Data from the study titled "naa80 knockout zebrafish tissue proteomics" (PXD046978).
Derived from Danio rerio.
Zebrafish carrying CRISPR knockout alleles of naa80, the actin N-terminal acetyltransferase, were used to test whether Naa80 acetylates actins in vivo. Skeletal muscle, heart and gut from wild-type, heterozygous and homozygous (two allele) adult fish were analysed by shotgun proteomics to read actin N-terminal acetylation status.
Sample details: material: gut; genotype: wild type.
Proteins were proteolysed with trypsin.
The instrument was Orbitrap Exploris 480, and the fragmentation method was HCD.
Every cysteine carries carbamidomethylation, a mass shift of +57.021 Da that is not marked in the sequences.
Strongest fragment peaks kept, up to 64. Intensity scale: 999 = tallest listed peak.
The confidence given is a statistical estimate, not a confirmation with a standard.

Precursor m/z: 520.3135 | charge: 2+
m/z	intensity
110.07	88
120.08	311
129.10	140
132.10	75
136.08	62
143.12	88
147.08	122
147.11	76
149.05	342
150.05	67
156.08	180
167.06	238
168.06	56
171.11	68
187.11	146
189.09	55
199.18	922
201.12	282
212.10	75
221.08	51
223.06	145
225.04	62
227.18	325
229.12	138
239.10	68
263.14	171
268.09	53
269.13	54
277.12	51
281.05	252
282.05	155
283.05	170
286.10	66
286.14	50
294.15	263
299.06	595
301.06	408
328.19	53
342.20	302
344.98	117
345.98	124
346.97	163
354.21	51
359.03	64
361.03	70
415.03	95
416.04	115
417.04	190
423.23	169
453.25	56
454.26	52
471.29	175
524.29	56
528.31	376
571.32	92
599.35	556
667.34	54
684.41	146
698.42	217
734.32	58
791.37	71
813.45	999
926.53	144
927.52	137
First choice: LLDVAGPNLK
Certainty: 99%
Alternative assignments: none close
Calculated mass: 1038.6073 Da; Precursor mass error: +4.9 ppm; Intensity explained: 39%; Bonds covered: 7 of 9; Precursor neutral mass: 1038.612 Da; Cleavage: one end was not made by the enzyme
Interpreted peaks: 129.10 is y1-H2O, 147.11 is y1, 199.18 is a2, 227.18 is b2, 269.13 is int GPN, 286.14 is int DVA, 342.20 is b3, 471.29 is y4, 528.31 is y5, 599.35 is y6, 698.42 is y7, 813.45 is y8, 926.53 is y9